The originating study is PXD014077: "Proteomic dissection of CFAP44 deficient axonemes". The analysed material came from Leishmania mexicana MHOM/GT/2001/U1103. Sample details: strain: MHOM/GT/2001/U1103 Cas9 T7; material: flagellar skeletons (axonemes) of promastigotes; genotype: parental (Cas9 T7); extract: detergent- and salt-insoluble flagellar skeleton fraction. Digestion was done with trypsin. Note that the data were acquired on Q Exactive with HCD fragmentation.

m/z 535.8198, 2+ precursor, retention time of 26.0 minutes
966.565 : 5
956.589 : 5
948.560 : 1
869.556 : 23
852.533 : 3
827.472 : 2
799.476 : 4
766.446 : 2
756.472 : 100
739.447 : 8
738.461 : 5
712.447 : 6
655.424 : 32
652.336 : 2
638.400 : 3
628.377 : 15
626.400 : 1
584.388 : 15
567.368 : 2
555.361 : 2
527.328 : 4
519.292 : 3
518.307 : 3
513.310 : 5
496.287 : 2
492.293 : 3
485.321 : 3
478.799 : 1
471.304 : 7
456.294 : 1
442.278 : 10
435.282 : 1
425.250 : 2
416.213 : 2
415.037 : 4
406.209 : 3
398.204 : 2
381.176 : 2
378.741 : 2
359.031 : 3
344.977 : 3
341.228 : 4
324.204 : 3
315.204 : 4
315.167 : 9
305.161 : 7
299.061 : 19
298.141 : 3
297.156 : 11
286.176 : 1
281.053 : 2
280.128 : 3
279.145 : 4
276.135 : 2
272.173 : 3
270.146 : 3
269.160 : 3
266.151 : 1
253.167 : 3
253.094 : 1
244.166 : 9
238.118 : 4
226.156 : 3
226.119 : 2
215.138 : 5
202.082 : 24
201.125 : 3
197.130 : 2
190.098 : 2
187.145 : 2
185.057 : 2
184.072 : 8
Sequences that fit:
1. NSITALRAPK - 0.99
Modifications: none; Chemical formula: C46H83N15O14; Mass error: +0.6 ppm; Share of listed intensity explained: 69%; Backbone bonds with an ion: 8 of 9; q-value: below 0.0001
Matched peaks:
mz,ion
184.072,b2-H2O
185.057,b2-NH3
187.145,internal IT-CO
197.130,internal IT-H2O
201.125,internal SI
202.082,b2
215.138,internal IT
226.156,y2-H2O
244.166,y2
286.176,internal ITA
297.156,b3-H2O
298.141,b3-NH3
315.167,b3
315.204,y3
341.228,internal ALR
378.741,y7++
398.204,b4-H2O
416.213,b4
435.282,y8++
442.278,internal TALR
471.304,y4
478.799,y9++
584.388,y5
638.400,y6-NH3
655.424,y6
738.461,y7-H2O
739.447,y7-NH3
756.472,y7
799.476,a8
827.472,b8
852.533,y8-NH3
869.556,y8
956.589,y9